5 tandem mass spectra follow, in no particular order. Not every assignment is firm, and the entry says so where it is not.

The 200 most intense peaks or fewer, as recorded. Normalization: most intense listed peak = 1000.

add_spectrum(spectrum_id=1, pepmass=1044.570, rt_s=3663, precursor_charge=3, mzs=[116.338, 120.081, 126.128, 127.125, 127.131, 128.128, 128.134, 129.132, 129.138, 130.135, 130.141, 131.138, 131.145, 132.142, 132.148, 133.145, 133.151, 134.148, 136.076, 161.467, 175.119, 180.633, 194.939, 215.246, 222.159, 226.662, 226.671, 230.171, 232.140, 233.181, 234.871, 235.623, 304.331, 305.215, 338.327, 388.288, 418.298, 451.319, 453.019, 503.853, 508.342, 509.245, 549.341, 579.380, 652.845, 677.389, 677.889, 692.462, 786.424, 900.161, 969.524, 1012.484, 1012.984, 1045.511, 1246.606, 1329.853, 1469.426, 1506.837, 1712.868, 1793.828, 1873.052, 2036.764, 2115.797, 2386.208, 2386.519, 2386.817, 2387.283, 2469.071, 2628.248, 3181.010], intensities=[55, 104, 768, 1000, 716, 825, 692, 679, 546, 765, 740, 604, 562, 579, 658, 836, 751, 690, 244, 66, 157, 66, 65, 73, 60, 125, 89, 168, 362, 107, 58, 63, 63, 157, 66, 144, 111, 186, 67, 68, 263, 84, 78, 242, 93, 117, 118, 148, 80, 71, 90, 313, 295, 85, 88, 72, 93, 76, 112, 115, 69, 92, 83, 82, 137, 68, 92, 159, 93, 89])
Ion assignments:
451.319,y1
508.342,y2
579.380,y3
692.462,y4
418.298,b1
549.341,b2
677.389,b7(2+)
786.424,b9(2+)
136.076,imm. Y
305.215,cleaved tag
126.128,tag reporter
127.125,tag reporter
127.131,tag reporter
128.128,tag reporter
128.134,tag reporter
129.132,tag reporter
129.138,tag reporter
130.135,tag reporter
130.141,tag reporter
131.138,tag reporter
131.145,tag reporter
132.142,tag reporter
132.148,tag reporter
133.145,tag reporter
133.151,tag reporter
134.148,tag reporter
677.889,b7(2+)+i
Ranking:
- [TMTpro]-IMK[TMTpro]GEADAM[Oxidation]SLDGGYLYIAGK[TMTpro] (probable, 90%)
Molecular formula: C121[13C]21H230N26[15N]6O41S2
Monoisotopic mass: 3130.6864 Da
Bond coverage: 8 of 20
Neutral mass: 3130.688 Da

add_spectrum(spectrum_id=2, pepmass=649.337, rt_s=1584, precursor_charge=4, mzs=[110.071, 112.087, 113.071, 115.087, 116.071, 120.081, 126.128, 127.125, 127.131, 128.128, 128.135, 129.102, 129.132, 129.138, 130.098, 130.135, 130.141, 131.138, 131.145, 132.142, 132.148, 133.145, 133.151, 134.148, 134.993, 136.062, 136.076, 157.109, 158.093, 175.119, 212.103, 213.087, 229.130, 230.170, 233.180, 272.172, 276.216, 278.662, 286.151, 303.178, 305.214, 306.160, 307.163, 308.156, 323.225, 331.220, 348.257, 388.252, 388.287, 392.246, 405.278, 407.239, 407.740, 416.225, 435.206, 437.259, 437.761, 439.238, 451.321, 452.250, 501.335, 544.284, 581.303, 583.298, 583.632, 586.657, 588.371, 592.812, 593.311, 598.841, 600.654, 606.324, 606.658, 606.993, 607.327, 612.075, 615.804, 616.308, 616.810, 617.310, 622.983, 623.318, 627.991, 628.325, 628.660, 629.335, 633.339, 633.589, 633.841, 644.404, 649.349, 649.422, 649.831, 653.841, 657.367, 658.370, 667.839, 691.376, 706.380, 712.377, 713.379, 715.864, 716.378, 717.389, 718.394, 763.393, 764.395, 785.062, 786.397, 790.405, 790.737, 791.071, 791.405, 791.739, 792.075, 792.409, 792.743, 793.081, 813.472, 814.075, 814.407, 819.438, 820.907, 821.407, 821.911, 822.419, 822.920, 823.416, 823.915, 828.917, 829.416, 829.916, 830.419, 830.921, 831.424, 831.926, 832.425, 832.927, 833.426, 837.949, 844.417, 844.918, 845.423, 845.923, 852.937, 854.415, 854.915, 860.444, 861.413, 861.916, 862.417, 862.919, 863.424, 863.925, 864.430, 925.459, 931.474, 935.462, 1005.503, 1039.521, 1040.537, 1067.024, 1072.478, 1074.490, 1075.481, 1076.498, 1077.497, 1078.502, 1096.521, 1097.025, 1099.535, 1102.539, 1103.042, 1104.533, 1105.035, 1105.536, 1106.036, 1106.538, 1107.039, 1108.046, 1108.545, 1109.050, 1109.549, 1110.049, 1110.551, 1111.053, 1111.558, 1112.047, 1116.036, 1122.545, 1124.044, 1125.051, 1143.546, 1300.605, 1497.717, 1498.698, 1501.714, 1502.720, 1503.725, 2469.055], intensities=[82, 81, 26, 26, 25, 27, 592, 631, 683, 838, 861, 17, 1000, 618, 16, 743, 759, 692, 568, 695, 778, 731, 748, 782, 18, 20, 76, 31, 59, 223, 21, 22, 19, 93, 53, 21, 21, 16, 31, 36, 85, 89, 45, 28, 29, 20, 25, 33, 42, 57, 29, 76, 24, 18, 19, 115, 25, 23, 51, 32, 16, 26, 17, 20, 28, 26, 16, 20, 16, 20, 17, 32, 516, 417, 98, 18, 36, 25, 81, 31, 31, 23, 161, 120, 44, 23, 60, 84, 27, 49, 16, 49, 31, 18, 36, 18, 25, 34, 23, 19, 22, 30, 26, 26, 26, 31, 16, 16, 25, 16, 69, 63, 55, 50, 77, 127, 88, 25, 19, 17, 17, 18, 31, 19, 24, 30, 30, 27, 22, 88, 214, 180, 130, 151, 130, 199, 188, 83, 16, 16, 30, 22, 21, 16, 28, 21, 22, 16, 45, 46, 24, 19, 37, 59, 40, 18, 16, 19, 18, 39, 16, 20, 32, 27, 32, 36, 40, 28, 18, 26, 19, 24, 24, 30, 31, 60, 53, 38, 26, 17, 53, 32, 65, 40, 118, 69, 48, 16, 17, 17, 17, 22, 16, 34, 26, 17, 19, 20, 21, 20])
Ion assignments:
175.119,y1
303.178,y2
861.413,y11(2+)
392.246,b1
331.220,b3(2+)
437.259,b5(2+)
667.839,b9(2+)
157.109,y1-18
158.093,y1-17
286.151,y2-17
829.416,y11-64(2+)
644.404,b3-17
633.339,p-64(4+)
112.087,imm. R-17
136.076,imm. Y
305.214,cleaved tag
126.128,tag reporter
127.125,tag reporter
127.131,tag reporter
128.128,tag reporter
128.135,tag reporter
129.132,tag reporter
129.138,tag reporter
130.135,tag reporter
130.141,tag reporter
131.138,tag reporter
131.145,tag reporter
132.142,tag reporter
132.148,tag reporter
133.145,tag reporter
133.151,tag reporter
134.148,tag reporter
437.761,b5(2+)+i
633.589,p-64(4+)+i
633.841,p-64(4+)+2i
829.916,y11-64(2+)+i
830.419,y11-64(2+)+2i
830.921,y11-64(2+)+3i
861.916,y11(2+)+i
862.417,y11(2+)+2i
862.919,y11(2+)+3i
Ranking:
- [TMTpro]-SIRPDNMSEYSK[TMTpro]QM[Oxidation]QR (favoured, 80%)
- [TMTpro]-SIRPDNM[Oxidation]SEYSK[TMTpro]QMQR (outside chance, 10%)
The fragments leave the site open.
Neutral mass: 2593.319 Da

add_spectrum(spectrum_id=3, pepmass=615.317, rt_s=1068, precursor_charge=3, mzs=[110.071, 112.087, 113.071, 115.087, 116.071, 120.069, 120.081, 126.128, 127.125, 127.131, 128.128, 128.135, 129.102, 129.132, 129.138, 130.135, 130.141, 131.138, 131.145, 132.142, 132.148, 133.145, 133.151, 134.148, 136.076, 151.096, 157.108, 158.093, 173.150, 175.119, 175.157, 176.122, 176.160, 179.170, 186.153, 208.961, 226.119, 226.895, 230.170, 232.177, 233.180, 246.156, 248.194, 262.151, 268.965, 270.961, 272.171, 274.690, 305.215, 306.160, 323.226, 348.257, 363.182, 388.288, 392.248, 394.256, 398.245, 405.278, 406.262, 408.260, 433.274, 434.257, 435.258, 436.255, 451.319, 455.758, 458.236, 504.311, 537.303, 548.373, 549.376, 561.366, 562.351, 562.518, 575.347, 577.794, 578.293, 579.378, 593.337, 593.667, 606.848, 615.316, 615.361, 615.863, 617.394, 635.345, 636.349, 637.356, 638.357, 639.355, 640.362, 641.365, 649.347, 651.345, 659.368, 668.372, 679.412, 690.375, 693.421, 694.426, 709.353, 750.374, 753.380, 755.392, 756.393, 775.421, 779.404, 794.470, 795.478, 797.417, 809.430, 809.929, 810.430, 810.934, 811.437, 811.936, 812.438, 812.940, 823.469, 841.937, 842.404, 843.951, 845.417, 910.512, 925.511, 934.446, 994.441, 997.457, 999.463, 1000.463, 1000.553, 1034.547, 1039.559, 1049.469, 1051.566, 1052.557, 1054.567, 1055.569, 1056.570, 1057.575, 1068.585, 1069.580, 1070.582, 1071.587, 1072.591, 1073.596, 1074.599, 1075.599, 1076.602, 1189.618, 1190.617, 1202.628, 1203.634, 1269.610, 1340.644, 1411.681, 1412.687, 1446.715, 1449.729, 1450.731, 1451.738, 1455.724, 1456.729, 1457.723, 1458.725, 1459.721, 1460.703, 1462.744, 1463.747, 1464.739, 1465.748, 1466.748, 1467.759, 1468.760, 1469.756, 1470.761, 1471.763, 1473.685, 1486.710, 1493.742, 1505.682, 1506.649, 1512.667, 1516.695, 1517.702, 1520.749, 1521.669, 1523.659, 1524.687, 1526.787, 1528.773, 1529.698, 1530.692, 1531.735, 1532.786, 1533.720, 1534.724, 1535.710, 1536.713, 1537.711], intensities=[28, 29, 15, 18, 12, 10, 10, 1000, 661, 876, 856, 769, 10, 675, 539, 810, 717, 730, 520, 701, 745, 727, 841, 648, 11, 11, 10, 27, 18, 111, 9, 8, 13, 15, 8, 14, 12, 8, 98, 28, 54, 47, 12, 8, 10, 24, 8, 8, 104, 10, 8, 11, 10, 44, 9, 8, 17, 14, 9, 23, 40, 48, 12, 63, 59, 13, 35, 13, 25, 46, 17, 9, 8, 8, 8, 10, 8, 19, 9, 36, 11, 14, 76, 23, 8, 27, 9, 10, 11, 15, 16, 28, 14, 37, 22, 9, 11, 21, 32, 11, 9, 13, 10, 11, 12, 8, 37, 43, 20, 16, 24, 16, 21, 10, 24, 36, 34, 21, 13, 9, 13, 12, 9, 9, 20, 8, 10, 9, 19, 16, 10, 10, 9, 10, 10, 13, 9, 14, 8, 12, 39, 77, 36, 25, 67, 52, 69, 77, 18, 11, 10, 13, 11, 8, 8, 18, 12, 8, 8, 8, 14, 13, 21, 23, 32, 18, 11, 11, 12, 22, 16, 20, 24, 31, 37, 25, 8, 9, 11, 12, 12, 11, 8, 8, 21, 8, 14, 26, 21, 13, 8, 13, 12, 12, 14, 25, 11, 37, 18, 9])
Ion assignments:
175.119,y1
306.160,y2
363.182,y3
398.245,y4(2+)
910.512,y5
455.758,y5(2+)
577.794,y7(2+)
1269.610,y8
1340.644,y9
1411.681,y10
433.274,b1
504.311,b2
575.347,b3
690.375,b4
934.446,b6
1049.469,b7
157.108,y1-18
158.093,y1-17
1464.739,b8-17
405.278,a1
615.316,p(3+)
112.087,imm. R-17
305.215,cleaved tag
126.128,tag reporter
127.125,tag reporter
127.131,tag reporter
128.128,tag reporter
128.135,tag reporter
129.132,tag reporter
129.138,tag reporter
130.135,tag reporter
130.141,tag reporter
131.138,tag reporter
131.145,tag reporter
132.142,tag reporter
132.148,tag reporter
133.145,tag reporter
133.151,tag reporter
134.148,tag reporter
176.122,y1+i
578.293,y7(2+)+i
1412.687,y10+i
1465.748,b8-17+i
1466.748,b8-17+2i
1467.759,b8-17+3i
Ranking:
- [TMTpro]-QAADEDDK[TMTpro]GMR (probable, 90%)
Molecular formula: C63[13C]14H128N18[15N]4O27S
Monoisotopic mass: 1842.9391 Da
Bond coverage: 9 of 10
Neutral mass: 1842.929 Da

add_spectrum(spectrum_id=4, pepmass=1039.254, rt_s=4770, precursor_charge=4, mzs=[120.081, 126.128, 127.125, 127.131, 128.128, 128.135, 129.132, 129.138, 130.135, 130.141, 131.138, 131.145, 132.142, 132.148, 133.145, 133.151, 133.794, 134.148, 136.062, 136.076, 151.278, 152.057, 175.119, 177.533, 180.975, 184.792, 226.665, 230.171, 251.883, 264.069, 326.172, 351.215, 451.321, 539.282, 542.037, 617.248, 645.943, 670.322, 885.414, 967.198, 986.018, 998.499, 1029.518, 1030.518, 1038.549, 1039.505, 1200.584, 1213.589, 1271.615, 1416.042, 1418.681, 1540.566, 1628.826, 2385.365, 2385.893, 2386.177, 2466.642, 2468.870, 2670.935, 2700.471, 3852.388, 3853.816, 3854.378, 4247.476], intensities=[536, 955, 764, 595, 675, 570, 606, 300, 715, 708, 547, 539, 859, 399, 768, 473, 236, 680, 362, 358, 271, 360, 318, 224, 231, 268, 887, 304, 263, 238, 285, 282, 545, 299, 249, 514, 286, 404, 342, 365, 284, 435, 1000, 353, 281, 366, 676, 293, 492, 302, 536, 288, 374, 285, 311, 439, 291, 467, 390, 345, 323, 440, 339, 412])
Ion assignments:
175.119,y1
1029.518,y8
1200.584,y10
1271.615,y11
1418.681,y12
1628.826,y14
539.282,b2
670.322,b3
885.414,b5
998.499,b6
1213.589,b8
326.172,internal PDL
120.081,imm. F
126.128,tag reporter
127.125,tag reporter
127.131,tag reporter
128.128,tag reporter
128.135,tag reporter
129.132,tag reporter
129.138,tag reporter
130.135,tag reporter
130.141,tag reporter
131.138,tag reporter
131.145,tag reporter
132.142,tag reporter
132.148,tag reporter
133.145,tag reporter
133.151,tag reporter
134.148,tag reporter
1030.518,y8+i
Ranking:
- [TMTpro]-SM[Oxidation]MQSLSQNPDLAAQMMLNNPLFAGNPQLQEQMR (probable, 85%)
- [TMTpro]-SMM[Oxidation]QSLSQNPDLAAQMMLNNPLFAGNPQLQEQMR (outside chance, 5%)
The fragments leave the site open.
Molecular formula: C168[13C]7H286N48[15N]2O56S5
Monoisotopic mass: 4152.9848 Da
Bond coverage: 11 of 33
Neutral mass: 4152.987 Da

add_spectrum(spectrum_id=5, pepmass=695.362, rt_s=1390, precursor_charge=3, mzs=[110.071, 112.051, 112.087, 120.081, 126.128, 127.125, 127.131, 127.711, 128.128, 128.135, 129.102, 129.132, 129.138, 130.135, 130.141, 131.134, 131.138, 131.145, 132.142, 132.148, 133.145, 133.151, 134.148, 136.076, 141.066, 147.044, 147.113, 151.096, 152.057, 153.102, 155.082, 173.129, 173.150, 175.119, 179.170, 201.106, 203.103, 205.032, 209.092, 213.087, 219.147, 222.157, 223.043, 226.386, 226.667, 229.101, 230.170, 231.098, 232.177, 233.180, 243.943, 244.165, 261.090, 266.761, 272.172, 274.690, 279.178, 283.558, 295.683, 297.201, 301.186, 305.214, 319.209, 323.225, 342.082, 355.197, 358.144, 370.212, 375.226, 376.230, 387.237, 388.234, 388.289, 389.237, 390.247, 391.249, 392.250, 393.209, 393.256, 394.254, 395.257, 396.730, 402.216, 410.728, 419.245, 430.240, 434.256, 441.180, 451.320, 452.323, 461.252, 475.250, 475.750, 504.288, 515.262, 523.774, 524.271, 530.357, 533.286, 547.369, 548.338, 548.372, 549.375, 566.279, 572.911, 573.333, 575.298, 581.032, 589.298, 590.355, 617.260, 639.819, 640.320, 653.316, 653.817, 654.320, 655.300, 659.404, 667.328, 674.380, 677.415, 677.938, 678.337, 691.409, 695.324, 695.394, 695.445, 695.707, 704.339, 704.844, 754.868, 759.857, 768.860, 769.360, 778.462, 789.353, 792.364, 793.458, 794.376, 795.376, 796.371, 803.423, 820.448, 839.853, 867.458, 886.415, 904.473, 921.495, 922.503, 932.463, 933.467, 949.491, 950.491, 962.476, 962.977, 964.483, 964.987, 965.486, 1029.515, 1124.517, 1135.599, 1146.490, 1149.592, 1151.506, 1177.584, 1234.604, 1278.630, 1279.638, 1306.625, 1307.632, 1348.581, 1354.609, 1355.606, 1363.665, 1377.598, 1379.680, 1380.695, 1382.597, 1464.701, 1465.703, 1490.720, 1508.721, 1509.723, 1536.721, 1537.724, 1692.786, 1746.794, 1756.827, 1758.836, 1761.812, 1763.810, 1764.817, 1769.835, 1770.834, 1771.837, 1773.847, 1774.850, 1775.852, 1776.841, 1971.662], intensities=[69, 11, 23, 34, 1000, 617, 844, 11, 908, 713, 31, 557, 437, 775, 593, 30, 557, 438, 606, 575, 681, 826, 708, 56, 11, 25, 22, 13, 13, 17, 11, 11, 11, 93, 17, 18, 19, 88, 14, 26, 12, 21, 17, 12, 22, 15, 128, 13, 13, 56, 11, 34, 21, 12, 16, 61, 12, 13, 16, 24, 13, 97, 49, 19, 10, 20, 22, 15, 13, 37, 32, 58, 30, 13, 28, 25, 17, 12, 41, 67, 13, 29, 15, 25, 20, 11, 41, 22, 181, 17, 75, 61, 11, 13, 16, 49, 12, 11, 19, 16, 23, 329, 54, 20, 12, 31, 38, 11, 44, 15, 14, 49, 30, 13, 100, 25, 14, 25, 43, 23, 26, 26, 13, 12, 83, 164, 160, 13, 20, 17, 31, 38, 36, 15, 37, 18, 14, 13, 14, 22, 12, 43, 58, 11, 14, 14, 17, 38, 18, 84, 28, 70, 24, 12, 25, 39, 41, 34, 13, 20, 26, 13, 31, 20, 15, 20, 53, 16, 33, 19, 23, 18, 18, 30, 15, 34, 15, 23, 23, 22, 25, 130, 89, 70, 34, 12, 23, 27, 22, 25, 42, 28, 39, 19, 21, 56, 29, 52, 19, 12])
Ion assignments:
451.320,y1
548.372,y2
274.690,y2(2+)
677.415,y3
778.462,y4
1135.599,y7
434.256,b1
590.355,b2
295.683,b2(2+)
691.409,b3
820.448,b4
410.728,b4(2+)
949.491,b5
475.250,b5(2+)
523.774,b6(2+)
1177.584,b7
589.298,b7(2+)
1306.625,b8
653.817,b8(2+)
704.339,b9(2+)
1536.721,b10
768.860,b10(2+)
659.404,y3-18
573.333,b2-17
674.380,b3-17
803.423,b4-17
402.216,b4-17(2+)
932.463,b5-17
1029.515,b6-17
515.262,b6-17(2+)
759.857,b10-18(2+)
921.495,a5
1149.592,a7
1278.630,a8
1508.721,a10
358.144,internal EPM
112.087,imm. R-17
305.214,cleaved tag
126.128,tag reporter
127.125,tag reporter
127.131,tag reporter
128.128,tag reporter
128.135,tag reporter
129.132,tag reporter
129.138,tag reporter
130.135,tag reporter
130.141,tag reporter
131.134,tag reporter
131.138,tag reporter
131.145,tag reporter
132.142,tag reporter
132.148,tag reporter
133.145,tag reporter
133.151,tag reporter
134.148,tag reporter
452.323,y1+i
475.750,b5(2+)+i
524.271,b6(2+)+i
549.375,y2+i
654.320,b8(2+)+i
704.844,b9(2+)+i
769.360,b10(2+)+i
922.503,a5+i
933.467,b5-17+i
950.491,b5+i
1279.638,a8+i
1307.632,b8+i
1509.723,a10+i
1537.724,b10+i
Ranking:
- [TMTpro]-ERTEEPMETEPK[TMTpro] (secure, 99%)
Molecular formula: C76[13C]14H148N18[15N]4O31S
Monoisotopic mass: 2083.0753 Da
Bond coverage: 11 of 11
Neutral mass: 2083.064 Da

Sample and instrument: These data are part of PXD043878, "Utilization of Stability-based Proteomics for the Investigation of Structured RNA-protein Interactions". Sample source (organism): Homo sapiens. The protease here was trypsin. The instrument was Orbitrap Exploris 480, and the fragmentation method was HCD.